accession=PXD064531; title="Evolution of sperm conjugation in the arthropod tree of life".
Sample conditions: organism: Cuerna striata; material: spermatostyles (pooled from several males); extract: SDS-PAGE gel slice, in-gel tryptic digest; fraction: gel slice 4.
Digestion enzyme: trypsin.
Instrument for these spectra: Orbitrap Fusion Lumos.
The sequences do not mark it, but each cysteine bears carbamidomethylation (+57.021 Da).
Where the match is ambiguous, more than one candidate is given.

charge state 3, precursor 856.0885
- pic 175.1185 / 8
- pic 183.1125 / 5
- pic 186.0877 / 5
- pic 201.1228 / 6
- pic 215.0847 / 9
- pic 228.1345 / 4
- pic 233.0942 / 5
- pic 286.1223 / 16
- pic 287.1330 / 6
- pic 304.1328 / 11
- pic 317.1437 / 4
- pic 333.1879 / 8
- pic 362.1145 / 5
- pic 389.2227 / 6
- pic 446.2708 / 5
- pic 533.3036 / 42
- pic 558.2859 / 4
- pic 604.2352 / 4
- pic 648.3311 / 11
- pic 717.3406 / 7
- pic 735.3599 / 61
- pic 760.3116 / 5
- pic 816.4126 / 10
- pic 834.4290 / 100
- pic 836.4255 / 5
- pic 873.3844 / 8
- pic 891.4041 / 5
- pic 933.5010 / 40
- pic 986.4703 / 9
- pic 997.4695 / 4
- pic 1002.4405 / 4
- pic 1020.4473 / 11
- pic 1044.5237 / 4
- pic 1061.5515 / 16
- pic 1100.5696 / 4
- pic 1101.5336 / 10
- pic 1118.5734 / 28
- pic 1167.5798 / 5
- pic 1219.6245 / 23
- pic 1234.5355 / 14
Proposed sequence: MTAINSCIEVDLTGQVVSDSIGTR (0.99)
Modifications: only the fixed ones
Explained intensity: 90%
Bond coverage: 16 of 23
Residues whose order the peaks leave open: M1-T2, I4-I8, V10-D11, G22-T23
Peak identities: 834.4290 is y8, 735.3599 is y7, 533.3036 is y5, 933.5010 is y9, 1118.5734 is y11, 1219.6245 is y12, 286.1223 is b3-H2O, 1061.5515 is y10, 1234.5355 is b11, 304.1328 is b3, 1020.4473 is b9, 648.3311 is y6, 816.4126 is y8-H2O, 215.0847 is b2-H2O, 873.3844 is b8-H2O, 333.1879 is y3, 175.1185 is y1, 201.1228 is int. SI, 287.1330 is int. TGQ, 760.3116 is b7-H2O, 891.4041 is b8, 233.0942 is b2, 1167.5798 is y22++, 362.1145 is int. NSC, 446.2708 is y4, 183.1125 is int. SI-H2O, 186.0877 is int. GQ, 1100.5696 is y11-H2O, 228.1345 is int. IN, 1002.4405 is b9-H2O, 1044.5237 is y10-NH3